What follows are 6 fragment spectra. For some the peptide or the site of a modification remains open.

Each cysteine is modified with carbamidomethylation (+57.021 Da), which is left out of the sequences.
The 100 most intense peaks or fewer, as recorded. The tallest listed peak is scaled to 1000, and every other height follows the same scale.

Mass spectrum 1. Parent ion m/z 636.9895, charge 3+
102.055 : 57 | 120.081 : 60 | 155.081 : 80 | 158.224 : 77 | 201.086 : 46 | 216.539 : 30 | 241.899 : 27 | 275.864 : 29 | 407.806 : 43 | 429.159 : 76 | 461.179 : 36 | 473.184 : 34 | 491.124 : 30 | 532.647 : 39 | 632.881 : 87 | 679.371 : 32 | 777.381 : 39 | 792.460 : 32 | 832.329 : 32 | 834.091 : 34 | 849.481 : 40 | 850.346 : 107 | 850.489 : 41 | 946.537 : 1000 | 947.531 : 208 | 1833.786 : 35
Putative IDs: {"SMM(+15.99)GGGLAEIPGLSINFAK": "50%", "SM(+15.99)MGGGLAEIPGLSINFAK": "40%"}
The site of the modification is ambiguous.
Peak annotations, taking the likeliest candidate:
- y6+, 679.371
- y7+, 792.460
- y8+, 849.481
- y9+, 946.537
- b9+, 850.346
- b6-CH4SO+, 473.184
- b9-H2O+, 832.329
- int(PG), 155.081
- int(AE), 201.086
- imm E, 102.055
- imm F, 120.081
- y8+ isotope, 850.489

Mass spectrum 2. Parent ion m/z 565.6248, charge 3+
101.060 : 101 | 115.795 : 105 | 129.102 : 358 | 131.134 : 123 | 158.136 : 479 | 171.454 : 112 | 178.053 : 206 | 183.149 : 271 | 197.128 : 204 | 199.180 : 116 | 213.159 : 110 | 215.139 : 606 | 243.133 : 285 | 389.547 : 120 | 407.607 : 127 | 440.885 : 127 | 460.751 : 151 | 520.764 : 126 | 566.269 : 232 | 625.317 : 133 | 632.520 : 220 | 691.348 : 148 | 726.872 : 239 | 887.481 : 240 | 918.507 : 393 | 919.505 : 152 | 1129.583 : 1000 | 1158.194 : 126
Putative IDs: {"ELANQVSKDFSDITK": "60%", "another sequence or form": "40%"}
Peak annotations:
- y9++, 520.764
- y12++, 691.348
- y13++, 726.872
- b2+, 243.133
- y1-H2O+, 129.102
- y11-H2O++, 625.317
- a2+, 215.139

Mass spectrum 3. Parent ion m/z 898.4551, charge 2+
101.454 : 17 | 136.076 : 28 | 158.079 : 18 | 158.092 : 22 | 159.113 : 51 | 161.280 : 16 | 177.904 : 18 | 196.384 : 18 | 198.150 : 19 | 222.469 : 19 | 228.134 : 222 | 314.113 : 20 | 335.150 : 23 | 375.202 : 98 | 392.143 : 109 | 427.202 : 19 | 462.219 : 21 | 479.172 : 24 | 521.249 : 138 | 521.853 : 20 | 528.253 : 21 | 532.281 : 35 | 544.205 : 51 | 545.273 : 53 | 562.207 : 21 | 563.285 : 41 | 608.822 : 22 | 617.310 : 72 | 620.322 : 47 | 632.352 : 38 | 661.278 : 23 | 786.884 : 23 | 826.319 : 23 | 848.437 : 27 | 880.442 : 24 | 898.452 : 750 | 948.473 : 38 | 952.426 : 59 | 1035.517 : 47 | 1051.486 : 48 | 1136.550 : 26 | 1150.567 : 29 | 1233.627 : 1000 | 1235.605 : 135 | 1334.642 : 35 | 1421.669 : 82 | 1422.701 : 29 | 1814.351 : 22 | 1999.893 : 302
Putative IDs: {"LNFSTPTSTNIVSVCR": "90%"}
Peak annotations:
- y2+, 335.150
- y4+, 521.249
- y5+, 620.322
- y9+, 1035.517
- y11+, 1233.627
- y11++, 617.310
- b2+, 228.134
- b3+, 375.202
- b5+, 563.285
- y1-NH3+, 158.092
- b5-H2O+, 545.273
- parent++, 898.452

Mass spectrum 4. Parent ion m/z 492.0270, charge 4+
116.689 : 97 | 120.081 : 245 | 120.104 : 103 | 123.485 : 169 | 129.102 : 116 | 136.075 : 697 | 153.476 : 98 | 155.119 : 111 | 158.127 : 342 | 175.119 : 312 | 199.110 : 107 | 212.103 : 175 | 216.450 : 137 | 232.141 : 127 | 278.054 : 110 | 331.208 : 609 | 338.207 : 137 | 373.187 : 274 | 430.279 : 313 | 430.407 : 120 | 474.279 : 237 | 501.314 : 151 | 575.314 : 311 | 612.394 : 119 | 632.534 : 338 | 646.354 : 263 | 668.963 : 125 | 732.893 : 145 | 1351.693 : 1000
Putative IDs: {"DSDKRPSLGLAPGGLAVVGR": "90%"}
Peak annotations:
- y1+, 175.119
- y2+, 232.141
- y3+, 331.208
- y4+, 430.279
- y5+, 501.314
- b14+, 1351.693
- b15++, 732.893
- int(PGG), 212.103

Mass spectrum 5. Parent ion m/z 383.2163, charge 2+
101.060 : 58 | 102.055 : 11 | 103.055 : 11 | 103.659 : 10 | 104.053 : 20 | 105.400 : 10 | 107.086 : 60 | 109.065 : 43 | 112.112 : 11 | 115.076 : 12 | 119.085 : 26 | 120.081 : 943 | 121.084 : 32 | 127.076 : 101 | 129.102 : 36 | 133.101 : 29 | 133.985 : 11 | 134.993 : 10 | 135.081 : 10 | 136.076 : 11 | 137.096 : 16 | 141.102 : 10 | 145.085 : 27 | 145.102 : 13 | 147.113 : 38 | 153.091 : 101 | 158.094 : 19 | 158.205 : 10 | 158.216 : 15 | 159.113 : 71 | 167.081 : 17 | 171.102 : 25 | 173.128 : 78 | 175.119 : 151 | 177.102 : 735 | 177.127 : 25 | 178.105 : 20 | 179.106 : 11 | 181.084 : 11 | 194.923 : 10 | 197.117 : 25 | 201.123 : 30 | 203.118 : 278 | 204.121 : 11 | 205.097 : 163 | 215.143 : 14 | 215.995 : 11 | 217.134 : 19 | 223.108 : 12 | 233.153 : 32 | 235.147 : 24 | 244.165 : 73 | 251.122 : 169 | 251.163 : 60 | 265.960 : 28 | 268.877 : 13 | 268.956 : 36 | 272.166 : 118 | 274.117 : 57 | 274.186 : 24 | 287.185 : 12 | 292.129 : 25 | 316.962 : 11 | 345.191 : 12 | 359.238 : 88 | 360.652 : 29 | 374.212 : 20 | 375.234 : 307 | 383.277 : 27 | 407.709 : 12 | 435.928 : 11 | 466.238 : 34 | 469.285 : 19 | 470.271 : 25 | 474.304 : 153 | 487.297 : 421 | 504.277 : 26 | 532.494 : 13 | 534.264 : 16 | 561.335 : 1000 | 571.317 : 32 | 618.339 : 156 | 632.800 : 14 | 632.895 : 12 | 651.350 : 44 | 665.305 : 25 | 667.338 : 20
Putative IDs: {"GFSVTVR": "95%"}
Peak annotations:
- y1+, 175.119
- y2+, 274.186
- y3+, 375.234
- y4+, 474.304
- y5+, 561.335
- b2+, 205.097
- b3+, 292.129
- y1-NH3+, 158.094
- y5-H2O++, 272.166
- b3-H2O+, 274.117
- a2+, 177.102
- parent-H2O++, 374.212
- int(VT-CO), 173.128
- int(VT), 201.123
- imm F, 120.081
- imm F isotope, 121.084
- a2+ isotope, 178.105

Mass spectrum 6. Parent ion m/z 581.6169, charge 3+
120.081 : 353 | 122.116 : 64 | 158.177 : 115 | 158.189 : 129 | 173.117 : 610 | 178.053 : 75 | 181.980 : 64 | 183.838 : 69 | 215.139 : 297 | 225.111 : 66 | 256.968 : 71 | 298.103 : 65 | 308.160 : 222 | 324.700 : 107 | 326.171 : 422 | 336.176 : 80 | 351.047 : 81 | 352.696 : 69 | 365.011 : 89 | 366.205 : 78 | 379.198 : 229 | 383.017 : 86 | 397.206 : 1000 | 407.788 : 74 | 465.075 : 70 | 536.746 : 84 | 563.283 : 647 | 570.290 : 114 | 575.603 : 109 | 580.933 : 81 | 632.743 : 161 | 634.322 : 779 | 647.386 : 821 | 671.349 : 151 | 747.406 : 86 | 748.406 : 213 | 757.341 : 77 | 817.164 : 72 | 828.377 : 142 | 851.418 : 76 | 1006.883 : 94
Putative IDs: {"DRQGLTPFACAMTFK": "90%"}
Peak annotations:
- y6+, 757.341
- y7+, 828.377
- y9++, 536.746
- b5+, 570.290
- b6+, 671.349
- b6++, 336.176
- parent-H2O+++, 575.603
- imm F, 120.081

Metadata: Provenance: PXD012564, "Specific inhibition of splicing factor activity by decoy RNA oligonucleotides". Sample organism: Homo sapiens. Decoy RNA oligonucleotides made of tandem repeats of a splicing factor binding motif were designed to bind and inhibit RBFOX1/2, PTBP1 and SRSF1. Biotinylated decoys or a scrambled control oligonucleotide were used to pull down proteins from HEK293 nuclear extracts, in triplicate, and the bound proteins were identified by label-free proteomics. Digest: trypsin. Data were collected on Q Exactive. Multiply charged fragments may be listed at their singly charged m/z, since the data were charge-deconvoluted.